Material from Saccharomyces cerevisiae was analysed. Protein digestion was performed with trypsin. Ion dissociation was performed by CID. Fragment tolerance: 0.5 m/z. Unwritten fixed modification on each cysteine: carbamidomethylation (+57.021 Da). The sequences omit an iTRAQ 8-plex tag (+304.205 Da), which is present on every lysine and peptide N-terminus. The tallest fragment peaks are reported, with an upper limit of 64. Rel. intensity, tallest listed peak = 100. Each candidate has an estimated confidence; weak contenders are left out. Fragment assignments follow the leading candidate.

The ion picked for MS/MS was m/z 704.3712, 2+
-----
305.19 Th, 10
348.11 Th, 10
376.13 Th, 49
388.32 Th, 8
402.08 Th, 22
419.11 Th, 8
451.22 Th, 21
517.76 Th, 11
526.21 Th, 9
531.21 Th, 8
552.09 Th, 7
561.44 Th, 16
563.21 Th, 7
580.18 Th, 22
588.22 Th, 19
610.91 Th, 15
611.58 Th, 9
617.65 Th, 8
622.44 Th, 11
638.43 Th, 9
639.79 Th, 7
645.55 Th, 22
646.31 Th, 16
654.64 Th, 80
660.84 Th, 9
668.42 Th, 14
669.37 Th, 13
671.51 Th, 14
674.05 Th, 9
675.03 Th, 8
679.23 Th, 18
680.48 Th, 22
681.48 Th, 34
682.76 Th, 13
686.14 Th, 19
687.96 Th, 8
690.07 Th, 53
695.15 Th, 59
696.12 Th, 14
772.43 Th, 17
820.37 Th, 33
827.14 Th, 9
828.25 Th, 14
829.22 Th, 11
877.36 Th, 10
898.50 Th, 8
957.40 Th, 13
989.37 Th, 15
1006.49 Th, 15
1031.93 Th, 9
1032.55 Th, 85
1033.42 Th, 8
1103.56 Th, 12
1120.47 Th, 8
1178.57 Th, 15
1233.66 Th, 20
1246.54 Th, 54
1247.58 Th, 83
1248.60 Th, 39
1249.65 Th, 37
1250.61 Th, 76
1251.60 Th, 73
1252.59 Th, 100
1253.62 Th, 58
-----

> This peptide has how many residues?
9 residues long.

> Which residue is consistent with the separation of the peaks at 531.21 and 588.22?
The gap amounts to 57.01; the matching residue is glycine (G) at residue mass 57.02.

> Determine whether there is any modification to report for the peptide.
No, there is none to report.

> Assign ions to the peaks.
- y3, 402.08
- y4, 531.21
- y5, 588.22
- b1, 419.11
- b4, 820.37
- b5, 877.36
- b6, 1006.49
- b7, 1120.47
- b8, 1233.66
- b7-NH3, 1103.56
- a3, 679.23
- y8 or b6-NH3, 989.37
- parent-H2O(2+), 695.15

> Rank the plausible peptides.
#1 NCQIGENIR (99%)

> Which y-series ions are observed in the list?
y3, y4 and y5.

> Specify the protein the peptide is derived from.
Translation initiation factor eIF2B subunit epsilon (GCD6, P32501), residues 365 to 373.